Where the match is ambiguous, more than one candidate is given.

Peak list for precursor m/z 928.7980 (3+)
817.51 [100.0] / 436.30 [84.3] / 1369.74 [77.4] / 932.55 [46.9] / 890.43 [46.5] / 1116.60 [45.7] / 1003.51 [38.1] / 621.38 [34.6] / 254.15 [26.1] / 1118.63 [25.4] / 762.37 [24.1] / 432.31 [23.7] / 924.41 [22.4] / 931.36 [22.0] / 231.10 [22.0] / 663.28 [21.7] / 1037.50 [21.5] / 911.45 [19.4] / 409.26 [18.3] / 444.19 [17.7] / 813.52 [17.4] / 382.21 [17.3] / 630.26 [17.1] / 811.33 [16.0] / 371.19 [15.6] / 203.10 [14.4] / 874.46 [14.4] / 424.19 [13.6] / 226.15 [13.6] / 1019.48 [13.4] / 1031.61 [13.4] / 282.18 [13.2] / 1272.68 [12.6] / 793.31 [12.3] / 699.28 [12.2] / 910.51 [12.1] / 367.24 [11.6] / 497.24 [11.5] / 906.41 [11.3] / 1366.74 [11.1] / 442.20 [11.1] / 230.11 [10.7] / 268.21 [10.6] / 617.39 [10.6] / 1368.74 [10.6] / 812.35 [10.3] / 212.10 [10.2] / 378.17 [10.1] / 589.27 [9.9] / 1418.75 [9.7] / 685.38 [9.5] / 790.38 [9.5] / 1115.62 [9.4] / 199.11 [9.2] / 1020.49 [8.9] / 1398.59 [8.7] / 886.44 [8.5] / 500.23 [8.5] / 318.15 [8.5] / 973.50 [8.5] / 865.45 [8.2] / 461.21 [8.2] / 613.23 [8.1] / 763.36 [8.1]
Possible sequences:
1. TEFTQGM(+15.99)ILPTMNGESVDPVGQPALK(+8.01) 0.99
Modifications: oxidation on M7 and a heavy SILAC label on K26
Monoisotopic mass: 2783.3601 Da
Precursor error: +4.3 ppm
Intensity explained: 54%
Bond coverage: 13 of 25
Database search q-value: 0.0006
Annotation:
268.21	y2
436.30	y4
621.38	y6
817.51	y8
409.26	y8^2
932.55	y9
1031.61	y10
1118.63	y11
1418.75	y14
874.46	y17^2
231.10	b2
378.17	b3
811.33	b7
924.41	b8
1037.50	b9
865.45	y17-H2O^2
461.21	b4-H2O
589.27	b5-H2O
793.31	b7-H2O
906.41	b8-H2O
973.50	b9-CH4SO
1019.48	b9-H2O
203.10	a2
199.11	internal PT
212.10	internal TQ-H2O
230.11	internal TQ
254.15	internal PVG
282.18	internal PAL
318.15	internal GM(+15.99)I
382.21	internal PVGQ
444.19	internal PTMN
630.26	internal PTMNGE

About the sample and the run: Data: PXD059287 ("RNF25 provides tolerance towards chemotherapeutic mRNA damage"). Taxon: Homo sapiens. Sample conditions: strain: HAP1; material: cells; dose: 5 µM; time: 4 hours; extract: diGly (ubiquitin remnant) peptide enrichment. The protein sample was treated with trypsin for digestion. Instrument: Q Exactive Plus, HCD.